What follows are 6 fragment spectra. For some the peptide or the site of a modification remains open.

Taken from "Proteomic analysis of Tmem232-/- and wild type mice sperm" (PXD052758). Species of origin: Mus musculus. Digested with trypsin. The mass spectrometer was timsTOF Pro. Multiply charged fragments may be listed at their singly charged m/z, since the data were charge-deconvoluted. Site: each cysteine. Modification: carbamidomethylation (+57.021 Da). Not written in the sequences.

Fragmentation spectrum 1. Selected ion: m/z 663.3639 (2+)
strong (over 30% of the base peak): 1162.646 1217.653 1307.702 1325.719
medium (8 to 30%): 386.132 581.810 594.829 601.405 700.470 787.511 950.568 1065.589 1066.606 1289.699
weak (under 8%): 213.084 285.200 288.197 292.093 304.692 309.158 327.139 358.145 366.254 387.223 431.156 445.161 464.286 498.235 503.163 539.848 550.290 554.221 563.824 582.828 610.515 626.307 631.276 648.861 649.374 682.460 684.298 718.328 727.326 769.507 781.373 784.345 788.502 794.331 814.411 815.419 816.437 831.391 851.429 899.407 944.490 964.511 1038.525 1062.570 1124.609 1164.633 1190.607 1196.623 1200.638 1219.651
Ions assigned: 1325.719 parent, 1162.646 y10, 601.405 y5, 950.568 y8, 700.470 y6, 787.511 y7, 1065.589 y9, 1038.525 b9, 387.223 internal-SVSL, 682.460 y6-H2O
Best match: [Delta:H(2)C(2)]-HPDYSVSLLLR (prob. 90%)
Modifications: an acetaldehyde adduct on the N-terminus
Matched intensity: 43%
Neutral mass: 1324.713 Da

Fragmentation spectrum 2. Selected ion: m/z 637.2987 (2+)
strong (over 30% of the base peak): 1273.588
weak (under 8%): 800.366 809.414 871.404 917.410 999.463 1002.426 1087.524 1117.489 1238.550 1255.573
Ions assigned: none
Best match: none found
Neutral mass: 1272.583 Da

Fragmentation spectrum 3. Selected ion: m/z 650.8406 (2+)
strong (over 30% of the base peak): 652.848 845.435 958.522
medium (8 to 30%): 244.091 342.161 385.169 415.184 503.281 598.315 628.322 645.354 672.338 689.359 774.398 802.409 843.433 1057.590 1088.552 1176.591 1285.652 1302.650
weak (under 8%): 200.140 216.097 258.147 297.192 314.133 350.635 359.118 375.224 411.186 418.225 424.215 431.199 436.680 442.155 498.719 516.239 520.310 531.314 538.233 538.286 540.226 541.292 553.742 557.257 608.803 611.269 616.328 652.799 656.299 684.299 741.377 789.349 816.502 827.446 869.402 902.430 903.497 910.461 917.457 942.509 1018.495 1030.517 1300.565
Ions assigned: 845.435 y8, 958.522 y9, 1057.590 y10, 774.398 y7, 244.091 b2, 645.354 y6, 628.322 y6-NH3, 200.140 y2-H2O, 418.225 y4, 216.097 a2, 531.314 y5
Best match: NEVIAENLEAAK (prob. 99%)
Modifications: none
Molecular formula: C55H93N15O21
Matched intensity: 42%
Neutral mass: 1299.667 Da
Cleavage: one end was not made by the enzyme

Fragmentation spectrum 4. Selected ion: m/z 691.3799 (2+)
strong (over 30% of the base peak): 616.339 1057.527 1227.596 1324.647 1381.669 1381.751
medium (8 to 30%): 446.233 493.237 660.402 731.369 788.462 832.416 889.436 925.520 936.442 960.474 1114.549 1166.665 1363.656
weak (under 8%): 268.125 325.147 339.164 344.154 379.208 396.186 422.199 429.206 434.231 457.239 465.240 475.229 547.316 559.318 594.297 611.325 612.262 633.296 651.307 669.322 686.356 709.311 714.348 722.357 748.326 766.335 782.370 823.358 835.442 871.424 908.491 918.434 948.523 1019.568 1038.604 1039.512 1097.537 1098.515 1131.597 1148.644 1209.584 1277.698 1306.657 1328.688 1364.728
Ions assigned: 1381.751 parent, 925.520 y8, 788.462 y7, 660.402 y6, 1166.665 y10, 1038.604 y9, 1148.644 y10-H2O, 344.154 b3, 547.316 y5, 594.297 b5, 722.357 b6, 1277.698 y11-NH3, 434.231 y4, 835.442 b7, 457.239 b4, 948.523 b8, 1019.568 b9, 908.491 y8-NH3
Best match: SQQIHQILASTR (prob. 99%)
Modifications: none
Molecular formula: C58H100N20O19
Matched intensity: 24%
Neutral mass: 1380.745 Da
Cleavage: one end was not made by the enzyme

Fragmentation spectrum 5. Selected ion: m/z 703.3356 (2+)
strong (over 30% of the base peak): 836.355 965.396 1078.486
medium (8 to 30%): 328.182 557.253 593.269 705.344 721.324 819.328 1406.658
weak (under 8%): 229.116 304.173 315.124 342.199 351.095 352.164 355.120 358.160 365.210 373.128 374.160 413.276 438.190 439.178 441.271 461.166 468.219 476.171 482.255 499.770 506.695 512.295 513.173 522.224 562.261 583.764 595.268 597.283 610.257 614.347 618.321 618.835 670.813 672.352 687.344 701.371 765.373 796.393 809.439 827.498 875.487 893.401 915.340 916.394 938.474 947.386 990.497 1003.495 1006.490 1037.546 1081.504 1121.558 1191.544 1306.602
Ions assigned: 965.396 y8, 1078.486 y9, 836.355 y7, 593.269 y5, 721.324 y6, 819.328 y7-NH3, 328.182 b3, 1191.544 y10, 342.199 internal-DIL, 522.224 y4, 947.386 y8-H2O, 229.116 internal-DI, 1306.602 y11, 358.160 internal-LEN[Deamidated], 352.164 y6-H2O^2, 413.276 a4, 441.271 b4, 374.160 y3-NH3
Best match: VDILEN[Deamidated]QAMDTR (prob. 99%)
Modifications: deamidation on N6
Molecular formula: C57H96N16O23S
Matched intensity: 64%
Neutral mass: 1404.657 Da

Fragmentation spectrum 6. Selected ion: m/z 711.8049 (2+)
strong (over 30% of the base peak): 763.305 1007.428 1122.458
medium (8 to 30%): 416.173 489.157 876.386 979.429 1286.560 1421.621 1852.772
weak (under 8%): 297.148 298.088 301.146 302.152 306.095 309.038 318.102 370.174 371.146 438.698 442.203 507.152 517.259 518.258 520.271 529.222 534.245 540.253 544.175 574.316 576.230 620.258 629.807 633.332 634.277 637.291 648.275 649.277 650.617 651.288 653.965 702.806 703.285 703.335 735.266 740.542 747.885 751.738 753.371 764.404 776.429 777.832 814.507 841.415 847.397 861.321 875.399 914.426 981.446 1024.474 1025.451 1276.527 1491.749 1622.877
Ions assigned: 1122.458 b10, 763.305 b7, 1007.428 b9, 876.386 b8, 416.173 y4, 979.429 a9, 301.146 y3, 648.275 b6, 703.285 parent-NH3^2, 702.806 parent-H2O^2, 1276.527 b12
Best match: M[Oxidation]FGS[Dehydrated]NLDLMDPGQ (prob. 60%) or M[Oxidation]FGSNLD[Dehydrated]LMDPGQ (prob. 25%)
The doubt is over which residue is modified.
Neutral mass: 1421.595 Da